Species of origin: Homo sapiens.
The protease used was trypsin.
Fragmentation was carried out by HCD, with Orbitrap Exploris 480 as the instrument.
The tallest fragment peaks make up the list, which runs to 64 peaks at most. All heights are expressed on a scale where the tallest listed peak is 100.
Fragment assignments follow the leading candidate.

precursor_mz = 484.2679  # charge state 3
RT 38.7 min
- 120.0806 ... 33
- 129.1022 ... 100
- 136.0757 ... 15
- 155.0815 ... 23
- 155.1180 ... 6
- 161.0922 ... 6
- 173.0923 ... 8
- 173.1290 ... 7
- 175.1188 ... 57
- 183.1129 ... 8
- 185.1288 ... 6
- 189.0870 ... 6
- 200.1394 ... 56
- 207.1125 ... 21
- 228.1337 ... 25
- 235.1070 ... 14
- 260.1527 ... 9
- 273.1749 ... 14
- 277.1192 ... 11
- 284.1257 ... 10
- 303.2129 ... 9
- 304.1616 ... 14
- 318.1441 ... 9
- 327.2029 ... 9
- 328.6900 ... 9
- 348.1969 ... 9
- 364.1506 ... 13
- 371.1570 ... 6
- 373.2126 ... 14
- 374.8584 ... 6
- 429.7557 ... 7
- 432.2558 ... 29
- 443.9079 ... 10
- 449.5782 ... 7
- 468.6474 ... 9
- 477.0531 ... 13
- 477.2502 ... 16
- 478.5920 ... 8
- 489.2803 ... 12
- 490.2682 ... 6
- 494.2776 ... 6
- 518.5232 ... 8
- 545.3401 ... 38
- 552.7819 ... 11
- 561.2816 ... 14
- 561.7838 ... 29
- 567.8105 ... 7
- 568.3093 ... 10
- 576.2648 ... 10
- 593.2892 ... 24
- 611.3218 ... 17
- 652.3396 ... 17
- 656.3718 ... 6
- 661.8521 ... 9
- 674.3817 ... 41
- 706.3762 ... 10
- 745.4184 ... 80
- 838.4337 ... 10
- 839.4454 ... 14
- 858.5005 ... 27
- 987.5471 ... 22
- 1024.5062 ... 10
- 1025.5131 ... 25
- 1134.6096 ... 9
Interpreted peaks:
| m/z | ion |
|---|---|
| 175.1188 | y1 |
| 304.1616 | y2 |
| 432.2558 | y3 |
| 545.3401 | y4 |
| 273.1749 | y4^2 |
| 674.3817 | y5 |
| 745.4184 | y6 |
| 373.2126 | y6^2 |
| 858.5005 | y7 |
| 429.7557 | y7^2 |
| 987.5471 | y8 |
| 494.2776 | y8^2 |
| 1134.6096 | y9 |
| 567.8105 | y9^2 |
| 611.3218 | y10^2 |
| 661.8521 | y11^2 |
| 593.2892 | b5 |
| 706.3762 | b6 |
| 656.3718 | y5-18 |
| 328.6900 | y5-18^2 |
| 576.2648 | b5-17 |
| 478.5920 | parent-17^3 |
| 161.0922 | internal-TS-28 |
| 185.1288 | internal-IA |
| 189.0870 | internal-TS |
| 207.1125 | internal-SF-28 |
| 235.1070 | internal-SF |
| 277.1192 | internal-FE |
| 364.1506 | internal-SFE |
| 120.0806 | immonium F |
| 568.3093 | y9^2 iso1 |
Top candidate: KTSFEIAELKER
Match probability: 0.99
Mods: none; Molecular formula: C64H107N17O21; Calculated mass: 1449.7827 Da; Explained intensity: 52%; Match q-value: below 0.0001; Organism: Homo sapiens
Probable co-eluting peptide: NLVPGESVYGEKR, charge 3, m/z 483.26; its peaks: b2 228.1337, y2 303.2129, b3 327.2029, y4 489.2803, y5 652.3396, y9 1024.5062